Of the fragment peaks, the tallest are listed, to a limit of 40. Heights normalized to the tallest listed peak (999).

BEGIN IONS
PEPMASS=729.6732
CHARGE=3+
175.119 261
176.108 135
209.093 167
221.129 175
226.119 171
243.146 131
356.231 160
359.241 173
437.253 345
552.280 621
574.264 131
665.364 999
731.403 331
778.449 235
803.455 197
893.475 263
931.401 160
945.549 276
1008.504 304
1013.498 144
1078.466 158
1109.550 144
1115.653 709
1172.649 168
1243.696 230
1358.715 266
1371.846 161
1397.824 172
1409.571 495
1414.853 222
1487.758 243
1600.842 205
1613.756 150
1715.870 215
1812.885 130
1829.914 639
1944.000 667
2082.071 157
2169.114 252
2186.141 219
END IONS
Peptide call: FTTSHPMEFTDDIIDVYR 99%
PTMs: none
Mass error: -0.6 ppm
Cleavages seen: 10 of 17
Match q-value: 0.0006
From protein: tRNA-2-methylthio-N(6)-dimethylallyladenosine synthase (miaB, A0A2J0NT78)
Residues: 236-253
Protein's organism: Enterobacter cloacae
Neutral mass: 2185.998 Da
Fragment assignments: y1 (175.119); a2 (221.129); y3 (437.253); y4 (552.280); b5 (574.264); y5 (665.364); y6 (778.449); y7 (893.475); b8 (931.401); y8 (1008.504); b9 (1078.466); y9 (1109.550); b12 (1409.571); y13 (1613.756)

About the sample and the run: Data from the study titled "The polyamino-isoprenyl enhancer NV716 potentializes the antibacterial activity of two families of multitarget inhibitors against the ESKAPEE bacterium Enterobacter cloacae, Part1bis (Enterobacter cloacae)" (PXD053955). Origin (species): Enterobacter cloacae. Sample conditions: strain: ATCC 23355; material: cell lysate; extract: streptavidin enrichment of click-labelled proteins. The digesting enzyme was trypsin. The data come from Q Exactive Plus. Charge deconvolution was applied to those fragments whose charge was readable.